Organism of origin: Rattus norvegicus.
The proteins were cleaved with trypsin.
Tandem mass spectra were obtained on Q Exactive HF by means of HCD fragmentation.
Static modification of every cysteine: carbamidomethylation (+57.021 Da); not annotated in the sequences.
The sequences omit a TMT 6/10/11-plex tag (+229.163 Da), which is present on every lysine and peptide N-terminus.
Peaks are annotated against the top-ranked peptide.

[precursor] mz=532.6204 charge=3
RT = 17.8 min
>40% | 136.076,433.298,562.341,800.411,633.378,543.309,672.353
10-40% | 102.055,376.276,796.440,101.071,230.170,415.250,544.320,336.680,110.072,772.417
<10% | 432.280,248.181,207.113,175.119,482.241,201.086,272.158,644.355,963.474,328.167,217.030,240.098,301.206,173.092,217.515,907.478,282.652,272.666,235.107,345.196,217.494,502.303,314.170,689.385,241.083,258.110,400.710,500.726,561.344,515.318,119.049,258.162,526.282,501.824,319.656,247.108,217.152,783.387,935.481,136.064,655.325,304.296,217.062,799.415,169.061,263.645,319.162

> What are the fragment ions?
376.276  y1
433.298  y2
217.152  y2^2+
562.341  y3
633.378  y4
796.440  y5
301.206  b1
415.250  b2
543.309  b3
672.353  b4
800.411  b5
963.474  b6
272.666  y3-18^2+
907.478  y6-17
526.282  b3-17
655.325  b4-17
783.387  b5-17
515.318  a3
644.355  a4
772.417  a5
935.481  a6
173.092  int AE-28
201.086  int AE
207.113  int YA-28
235.107  int YA
240.098  int QE-18
258.110  int QE
101.071  immonium Q
102.055  immonium E
136.076  immonium Y
230.170  intact tag

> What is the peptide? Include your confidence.
1. ANQEQYAEGK | 99%